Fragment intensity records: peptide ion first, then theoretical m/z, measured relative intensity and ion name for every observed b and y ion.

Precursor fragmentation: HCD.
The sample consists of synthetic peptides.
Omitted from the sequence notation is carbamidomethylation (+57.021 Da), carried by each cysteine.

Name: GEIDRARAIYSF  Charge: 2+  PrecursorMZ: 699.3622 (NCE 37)
166.086 60 y1
187.071 34 b2
253.118 67 y2
300.155 5 b3
399.714 50 b7++
414.224 6 y7++
416.182 8 y3
435.233 21 b8++
491.775 15 b9++
492.275 100 y8++
571.283 14 b5
573.307 15 b10++
606.330 54 y10++
616.823 28 b11++
642.321 4 b6
756.404 21 y6
827.441 31 y7
983.542 4 y8

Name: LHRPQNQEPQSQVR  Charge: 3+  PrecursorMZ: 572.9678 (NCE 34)
175.119 7 y1
251.150 18 b2
274.187 2 y2
316.685 2 b5++
357.698 27 y6++
373.706 8 b6++
402.246 2 y3
407.251 10 b3
437.736 27 b7++
486.249 1 y8++
489.278 17 y4
502.257 24 b8++
550.783 2 b9++
617.337 9 y5
632.363 6 b5
655.826 3 y11++
714.389 100 y6
733.877 24 y12++
746.406 9 b6
802.406 13 y13++
843.432 8 y7
874.464 5 b7
971.490 2 y8
1003.507 10 b8

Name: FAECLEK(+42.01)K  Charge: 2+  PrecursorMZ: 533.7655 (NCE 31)
147.113 16 y1
219.113 72 b2
317.218 54 y2
348.155 10 b3
360.191 6 y5++
424.713 7 y6++
446.261 29 y3
508.186 3 b4
559.345 38 y4
621.270 2 b5
719.376 66 y5
750.313 1 b6
848.418 100 y6
919.455 61 y7

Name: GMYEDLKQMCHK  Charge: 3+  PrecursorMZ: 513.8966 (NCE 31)
147.113 12 y1
189.069 13 b2
284.172 9 y2
352.133 1 b3
416.202 7 y6++
444.202 7 y3
472.744 20 y7++
530.257 22 y8++
575.243 10 y4
594.779 29 y9++
676.310 100 y10++
703.301 14 y5
741.831 1 y11++
831.396 10 y6
944.480 4 y7
1059.507 7 y8

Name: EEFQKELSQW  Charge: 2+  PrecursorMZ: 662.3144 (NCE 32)
205.097 100 y1
259.092 61 b2
333.156 18 y2
396.182 2 b6++
406.161 11 b3
420.188 12 y3
533.272 23 y4
662.314 53 y5
790.409 37 y6
791.357 31 b6
904.441 22 b7
918.468 12 y7
991.473 13 b8
1065.536 19 y8
1119.532 8 b9

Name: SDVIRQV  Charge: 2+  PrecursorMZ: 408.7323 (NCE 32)
118.086 4 y1
203.066 32 b2
246.145 3 y2
302.135 6 b3
402.246 40 y3
515.330 100 y4
571.320 6 b5
614.398 73 y5
699.378 2 b6
729.425 19 y6

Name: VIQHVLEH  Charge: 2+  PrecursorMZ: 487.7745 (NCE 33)
156.077 100 y1
213.160 11 b2
285.119 8 y2
317.669 5 y5++
341.218 4 b3
381.698 5 y6++
398.203 14 y3
438.240 8 y7++
478.277 8 b4
497.272 12 y4
577.346 7 b5
634.331 21 y5
762.389 9 y6
819.472 6 b7

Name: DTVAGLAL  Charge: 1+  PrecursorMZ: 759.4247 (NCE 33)
203.139 49 y2
217.082 36 b2
316.150 64 b3
316.223 7 y3
373.245 5 y4
387.187 39 b4
444.209 100 b5
444.282 9 y5
557.293 44 b6
628.330 13 b7

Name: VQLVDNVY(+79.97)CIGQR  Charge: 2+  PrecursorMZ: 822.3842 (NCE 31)
175.119 10 y1
228.134 100 b2
303.178 2 y2
341.218 51 b3
360.199 23 y3
440.287 5 b4
473.283 5 y4
555.314 1 b5
633.314 12 y5
669.357 2 b6
708.821 1 y11++
876.343 47 y6
975.412 16 y7
1089.455 30 y8
1204.482 60 y9
1303.550 28 y10
1416.634 21 y11